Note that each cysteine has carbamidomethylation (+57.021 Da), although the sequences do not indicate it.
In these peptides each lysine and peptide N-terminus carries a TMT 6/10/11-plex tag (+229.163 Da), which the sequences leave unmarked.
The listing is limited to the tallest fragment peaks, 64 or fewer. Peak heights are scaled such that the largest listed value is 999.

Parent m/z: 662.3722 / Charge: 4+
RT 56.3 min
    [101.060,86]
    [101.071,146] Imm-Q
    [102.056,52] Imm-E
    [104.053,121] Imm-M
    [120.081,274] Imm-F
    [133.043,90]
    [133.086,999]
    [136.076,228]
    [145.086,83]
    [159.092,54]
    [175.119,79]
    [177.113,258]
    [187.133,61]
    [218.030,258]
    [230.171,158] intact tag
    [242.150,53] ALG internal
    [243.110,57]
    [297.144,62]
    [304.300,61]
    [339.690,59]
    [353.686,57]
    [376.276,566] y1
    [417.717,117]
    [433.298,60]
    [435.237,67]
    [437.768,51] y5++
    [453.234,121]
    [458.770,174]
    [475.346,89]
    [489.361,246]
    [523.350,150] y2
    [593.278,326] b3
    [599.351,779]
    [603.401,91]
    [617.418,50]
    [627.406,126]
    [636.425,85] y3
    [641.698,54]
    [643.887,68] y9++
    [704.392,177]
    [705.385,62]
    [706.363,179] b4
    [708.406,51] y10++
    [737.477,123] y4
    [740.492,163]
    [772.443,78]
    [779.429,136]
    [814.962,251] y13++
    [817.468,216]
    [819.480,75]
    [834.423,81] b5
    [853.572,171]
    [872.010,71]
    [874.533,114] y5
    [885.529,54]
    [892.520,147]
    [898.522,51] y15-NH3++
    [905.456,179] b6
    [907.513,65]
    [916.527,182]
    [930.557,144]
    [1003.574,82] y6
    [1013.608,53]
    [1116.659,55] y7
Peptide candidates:
#1 TDM[+15.9949]IQALGGVEGILEHTLFK, probability 99%
Mods: oxidation on M3
Molecular formula: C113[13C]8H198N26[15N]2O35S
Theoretical neutral mass: 2645.4504 Da
Intensity explained: 34%
Bonds covered: 14 of 19
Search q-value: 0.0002
Protein's organism: Rattus norvegicus
Neutral mass: 2645.460 Da
Residues the ladder does not order: T1-M3, G8-V10, G12-I13

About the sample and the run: Source organism: Rattus norvegicus. Recorded for this sample: material: adenohypophysis; multiplexed conditions: negative control and GnRH (gonadorelin) treated. Proteins were cut into peptides with trypsin. Spectra from Q Exactive HF, fragmentation method HCD.